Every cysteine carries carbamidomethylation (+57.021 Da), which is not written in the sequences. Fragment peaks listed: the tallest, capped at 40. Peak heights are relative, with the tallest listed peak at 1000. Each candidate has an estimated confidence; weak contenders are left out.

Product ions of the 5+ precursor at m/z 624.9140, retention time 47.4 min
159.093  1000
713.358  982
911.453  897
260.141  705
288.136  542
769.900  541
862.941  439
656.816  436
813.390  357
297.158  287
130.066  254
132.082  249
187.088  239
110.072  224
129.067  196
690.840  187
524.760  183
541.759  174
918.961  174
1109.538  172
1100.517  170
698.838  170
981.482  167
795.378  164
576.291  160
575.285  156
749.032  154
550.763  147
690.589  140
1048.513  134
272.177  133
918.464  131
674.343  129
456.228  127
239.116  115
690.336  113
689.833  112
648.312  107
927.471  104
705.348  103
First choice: [+43.0058]-SFPSPRSGPGSPAQWLLYTHPTHSWQR
Reliability: 90%
Also possible: nothing close
Matched intensity: 66%
Protein: Sialidase-2 (NEU2, Q9Y3R4)
Residues: 278-304
Measured neutral mass: 3119.534 Da
Residues whose order the peaks leave open: S1-S11, P12-Q14, P21-T22, S24-R27
Annotation: 110.072 (Imm-H), 159.093 (Imm-W), 239.116 (int TH), 297.158 (int PAQ), 456.228 (y7(2+)), 524.760 (y8(2+)), 541.759 (b11-18(2+)), 550.763 (b11(2+)), 575.285 (y9(2+)), 576.291 (y4), 656.816 (y10(2+)), 674.343 (y16(3+)), 689.833 (b14-18(2+)), 690.336 (b14-18(2+) isotope), 690.840 (b14-18(2+) 2nd isotope), 698.838 (b14(2+)), 713.358 (y5), 769.900 (y12(2+)), 862.941 (y13(2+)), 911.453 (y7), 918.464 (y14-17(2+)), 918.961 (y14-17(2+) isotope), 1048.513 (y8), 1100.517 (b11)

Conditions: Material from Homo sapiens was analysed. The experiment used HCD for fragmentation.